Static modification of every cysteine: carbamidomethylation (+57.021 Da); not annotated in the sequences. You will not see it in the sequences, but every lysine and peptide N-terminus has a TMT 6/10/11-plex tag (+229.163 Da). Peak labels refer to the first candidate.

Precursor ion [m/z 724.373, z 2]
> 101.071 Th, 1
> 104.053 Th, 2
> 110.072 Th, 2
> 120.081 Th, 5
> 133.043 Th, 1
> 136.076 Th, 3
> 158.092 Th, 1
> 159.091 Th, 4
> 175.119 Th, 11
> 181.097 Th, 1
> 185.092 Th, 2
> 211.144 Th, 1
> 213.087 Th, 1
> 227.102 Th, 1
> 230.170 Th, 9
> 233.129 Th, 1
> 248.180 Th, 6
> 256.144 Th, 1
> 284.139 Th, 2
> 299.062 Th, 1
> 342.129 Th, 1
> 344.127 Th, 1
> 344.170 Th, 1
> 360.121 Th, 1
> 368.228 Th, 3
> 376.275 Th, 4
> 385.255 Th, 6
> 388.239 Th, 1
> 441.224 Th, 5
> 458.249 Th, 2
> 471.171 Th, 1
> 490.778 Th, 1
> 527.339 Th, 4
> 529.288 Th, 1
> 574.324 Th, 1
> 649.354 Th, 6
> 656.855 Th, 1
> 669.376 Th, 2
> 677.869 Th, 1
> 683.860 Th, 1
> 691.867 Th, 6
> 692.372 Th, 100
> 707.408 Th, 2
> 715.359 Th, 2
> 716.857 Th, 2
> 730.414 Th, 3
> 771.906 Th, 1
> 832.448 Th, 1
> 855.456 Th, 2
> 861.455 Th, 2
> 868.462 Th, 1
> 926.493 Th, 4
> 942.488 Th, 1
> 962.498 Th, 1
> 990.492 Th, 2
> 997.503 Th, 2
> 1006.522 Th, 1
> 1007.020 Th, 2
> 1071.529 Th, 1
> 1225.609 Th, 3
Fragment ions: imm. M 104.053; y_1-17 158.092; imm. W 159.091; y_1 175.119; intact tag 230.170; y_2-17 344.170; y_3-17 441.224; y_3 458.249; y_4 529.288; b_4-64 669.376; prec-64^2 692.372; y_5 715.359; b_5-64 855.456; b_6-64 926.493; y_7 942.488; a_6 962.498; b_6 990.492; y_8 1071.529
Ranked matches:
#1 M[Oxidation]ENLWAPWR (confidence 90%)
Mods: oxidation on M1
Chemical formula: C64[13C]4H99N16[15N]O16S
Theoretical neutral mass: 1446.7281 Da
Bond coverage: 6 of 8
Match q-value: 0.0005
Taxon: Oceanidesulfovibrio marinus
Precursor neutral mass: 1446.731 Da

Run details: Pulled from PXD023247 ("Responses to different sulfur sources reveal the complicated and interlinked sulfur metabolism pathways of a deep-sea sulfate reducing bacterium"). Sampled organism(s): Oceanidesulfovibrio marinus. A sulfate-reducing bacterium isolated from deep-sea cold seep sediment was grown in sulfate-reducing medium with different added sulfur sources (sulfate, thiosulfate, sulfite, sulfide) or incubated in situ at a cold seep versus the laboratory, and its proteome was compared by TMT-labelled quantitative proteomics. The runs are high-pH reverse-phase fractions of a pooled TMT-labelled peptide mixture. Sample conditions: run type: fraction series; strain: CS1; material: cells. Cleavage enzyme: trypsin. How were the spectra acquired? On Q Exactive Plus, using HCD.